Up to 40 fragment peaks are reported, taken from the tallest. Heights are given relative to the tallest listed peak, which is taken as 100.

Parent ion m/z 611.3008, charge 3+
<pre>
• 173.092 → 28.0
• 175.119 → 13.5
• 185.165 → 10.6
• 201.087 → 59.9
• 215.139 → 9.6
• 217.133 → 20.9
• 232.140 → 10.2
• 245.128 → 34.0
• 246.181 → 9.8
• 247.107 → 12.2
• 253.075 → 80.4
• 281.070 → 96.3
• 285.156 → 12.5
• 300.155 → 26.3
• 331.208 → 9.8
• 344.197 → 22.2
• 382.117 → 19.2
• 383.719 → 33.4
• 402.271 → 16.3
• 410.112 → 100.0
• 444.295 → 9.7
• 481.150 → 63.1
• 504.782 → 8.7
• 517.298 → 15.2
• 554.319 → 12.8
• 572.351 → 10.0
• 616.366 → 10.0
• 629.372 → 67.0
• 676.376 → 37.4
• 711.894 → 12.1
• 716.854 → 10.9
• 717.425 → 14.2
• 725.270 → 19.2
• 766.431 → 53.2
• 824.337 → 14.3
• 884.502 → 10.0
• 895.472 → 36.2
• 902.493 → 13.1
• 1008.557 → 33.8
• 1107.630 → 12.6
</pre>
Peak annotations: 175.119 is y1, 232.140 is y2, 331.208 is y3, 444.295 is y4, 572.351 is y5, 629.372 is y6, 766.431 is y7, 383.719 is y7 2+, 895.472 is y8, 1008.557 is y9, 504.782 is y9 2+, 1107.630 is y10, 554.319 is y10 2+, 676.376 is y12 2+, 711.894 is y13 2+, 281.070 is b2, 410.112 is b3, 481.150 is b4, 725.270 is b6, 824.337 is b7, 253.075 is a2, 382.117 is a3, 173.092 is internal EA-CO, 201.087 is internal EA, 217.133 is internal PF-CO, 245.128 is internal PF, 344.197 is internal PFV
Rank 1: C[Pyro-carbamidomethyl]HEAPFVLEHGQIVGR
Assignment confidence: 75%
Precursor neutral mass: 1830.881 Da

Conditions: Organisms in this study: Alteromonas macleodii and Ruegeria pomeroyi DSS-3. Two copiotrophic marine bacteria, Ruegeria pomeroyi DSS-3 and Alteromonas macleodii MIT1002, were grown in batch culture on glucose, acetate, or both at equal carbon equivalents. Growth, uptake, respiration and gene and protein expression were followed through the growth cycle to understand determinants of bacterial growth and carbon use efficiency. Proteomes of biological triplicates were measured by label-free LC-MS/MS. Protease for the digest: trypsin. Mass spectrometer: Orbitrap Fusion.